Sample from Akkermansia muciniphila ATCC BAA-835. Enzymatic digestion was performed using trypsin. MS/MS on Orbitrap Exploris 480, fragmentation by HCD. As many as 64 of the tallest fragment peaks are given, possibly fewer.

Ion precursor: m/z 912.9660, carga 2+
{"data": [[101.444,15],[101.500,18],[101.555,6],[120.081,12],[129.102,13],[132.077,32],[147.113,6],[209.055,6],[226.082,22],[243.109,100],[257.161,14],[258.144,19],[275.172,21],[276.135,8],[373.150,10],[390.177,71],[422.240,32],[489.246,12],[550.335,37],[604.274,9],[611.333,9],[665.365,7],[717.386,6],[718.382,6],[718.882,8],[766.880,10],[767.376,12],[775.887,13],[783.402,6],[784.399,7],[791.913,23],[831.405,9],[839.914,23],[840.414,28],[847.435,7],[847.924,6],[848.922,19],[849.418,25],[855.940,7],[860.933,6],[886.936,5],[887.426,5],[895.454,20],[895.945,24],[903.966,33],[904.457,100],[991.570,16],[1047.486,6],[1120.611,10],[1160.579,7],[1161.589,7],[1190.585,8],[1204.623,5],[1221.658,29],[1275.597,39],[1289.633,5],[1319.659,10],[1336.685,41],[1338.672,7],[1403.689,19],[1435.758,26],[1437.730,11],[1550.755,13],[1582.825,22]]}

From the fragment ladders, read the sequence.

The precursor ion at m/z 912.9660 carries charge 2+, so its neutral mass is 1823.917 Da.

The y-ion series, read from the C-terminus, with a start of 19.018 (water plus a proton):
y1 147.113: +128.095 = K
y2 275.172: +128.059 = Q
y3 422.240: +147.068 = F
y4 550.335: +128.095 = K
y5 665.365: +115.030 = D
y? 991.570: +326.205 = an unread stretch
y? 1120.611: +129.041 = E
y? 1221.658: +101.047 = T
y? 1336.685: +115.027 = D
y? 1435.758: +99.073 = V
y? 1582.825: +147.067 = F
Difference between MH+ and the last y ion: 242.10 = maybe N + Q; order not shown

The b ions, taken from the N-terminus, build up from a proton (1.007):
b2 243.109: +242.102 = maybe N + Q; order not shown
b3 390.177: +147.068 = F
b4 489.246: +99.069 = V
b5 604.274: +115.028 = D
b? 1047.486: +443.212 = an unread stretch
b? 1160.579: +113.093 = L/I
b? 1275.597: +115.018 = D
b? 1403.689: +128.092 = K
b? 1550.755: +147.066 = F
Remainder from the last b ion to MH+ minus water: 256.16 = maybe K + Q; order not shown

Between the cleavages of b 1047.486 and y 991.570, by the precursor mass: 213.12 = maybe G + R, or N + V; order not shown

These steps get as far as <gap 242.102>FVDTE<gap 213.12>LDKFQK, leaving the gaps open. Any L could be I.

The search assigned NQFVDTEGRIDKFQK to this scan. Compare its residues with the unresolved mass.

NQ accounts for the 242.102 gap (calc. 242.102).
GR accounts for the 213.12 gap (calc. 213.123).
The peptide's calculated mass is 1823.917 Da.

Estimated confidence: very high
Fragment annotation: 243.109: b2; 904.457: precursor-17^2; 390.177: b3; 1336.685: y11; 1275.597: b11; 550.335: y4; 903.966: precursor-18^2; 422.240: y3; 1221.658: y10; 840.414: b14^2 13C; 1435.758: y12; 791.913: y13^2; 839.914: b14^2; 226.082: b2-17; 1582.825: y13; 275.172: y2; 258.144: y2-17; 1403.689: b12; 991.570: y8; 257.161: y2-18; 775.887: b13^2; 1550.755: b13; 129.102: y1-18; 120.081: immonium F; 489.246: b4; 767.376: b13-17^2; 1120.611: y9; 373.150: b3-17; 766.880: b13-18^2; 1319.659: y11-17; 604.274: b5; 831.405: b14-17^2; 611.333: y10^2; 718.882: y12^2 13C; 276.135: internal-QF; 847.435: y14-17^2; 1161.589: b10 13C; 665.365: y5; 1160.579: b10; 855.940: y14^2; 1047.486: b9; 147.113: y1; 718.382: y12^2; 783.402: y13-17^2; 1204.623: y10-17